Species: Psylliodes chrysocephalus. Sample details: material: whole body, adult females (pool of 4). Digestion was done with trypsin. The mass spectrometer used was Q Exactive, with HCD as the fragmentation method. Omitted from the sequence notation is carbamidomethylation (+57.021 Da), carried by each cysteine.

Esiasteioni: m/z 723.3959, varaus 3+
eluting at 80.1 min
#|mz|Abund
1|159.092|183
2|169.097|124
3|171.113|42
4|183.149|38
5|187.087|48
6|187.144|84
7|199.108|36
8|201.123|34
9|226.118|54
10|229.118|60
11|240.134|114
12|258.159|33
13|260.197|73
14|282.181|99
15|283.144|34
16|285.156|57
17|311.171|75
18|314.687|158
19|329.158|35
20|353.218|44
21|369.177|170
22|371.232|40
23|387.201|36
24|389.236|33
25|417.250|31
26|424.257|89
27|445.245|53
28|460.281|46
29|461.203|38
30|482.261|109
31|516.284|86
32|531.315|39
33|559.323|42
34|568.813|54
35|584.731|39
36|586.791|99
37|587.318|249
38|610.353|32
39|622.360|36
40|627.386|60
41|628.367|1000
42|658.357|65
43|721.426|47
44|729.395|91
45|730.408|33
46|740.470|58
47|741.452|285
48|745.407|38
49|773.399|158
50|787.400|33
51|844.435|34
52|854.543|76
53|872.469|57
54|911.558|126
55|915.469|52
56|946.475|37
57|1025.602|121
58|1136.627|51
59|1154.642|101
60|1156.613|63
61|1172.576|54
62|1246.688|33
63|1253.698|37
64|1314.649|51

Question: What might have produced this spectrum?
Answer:
#1 AAPALYAAWVENGLIPAAELK: 0.99

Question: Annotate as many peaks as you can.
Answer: 260.20 is y2, 389.24 is y3, 460.28 is y4, 531.32 is y5, 628.37 is y6, 314.69 is y6 2+, 741.45 is y7, 371.23 is y7 2+, 854.54 is y8, 911.56 is y9, 1025.60 is y10, 1154.64 is y11, 1253.70 is y12, 240.13 is b3, 311.17 is b4, 424.26 is b5, 587.32 is b6, 658.36 is b7, 729.40 is b8, 915.47 is b9, 1314.65 is b13, 610.35 is y6-H2O, 1136.63 is y11-H2O, 568.81 is y11-H2O 2+, 559.32 is a6, 169.10 is AP internal, 171.11 is GL internal, 201.12 is VE-CO internal, 229.12 is VE internal, 282.18 is PAL internal, 285.16 is NGL internal, 353.22 is APAL internal, 369.18 is PAAE internal, 445.25 is PALY internal, 482.26 is PAAEL internal, 516.28 is PALYA internal, 159.09 is immonium W

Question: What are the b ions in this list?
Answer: b3, b4, b5, b6, b7, b8, b9 and b13.

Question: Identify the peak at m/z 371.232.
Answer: The ion y7 2+ accounts for m/z 371.232: the last 7 residues (IPAAELK), charge 2+.

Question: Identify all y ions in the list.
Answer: y2, y3, y4, y5, y6, y7, y8, y9, y10, y11 and y12.

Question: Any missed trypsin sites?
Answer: Missed cleavages: none.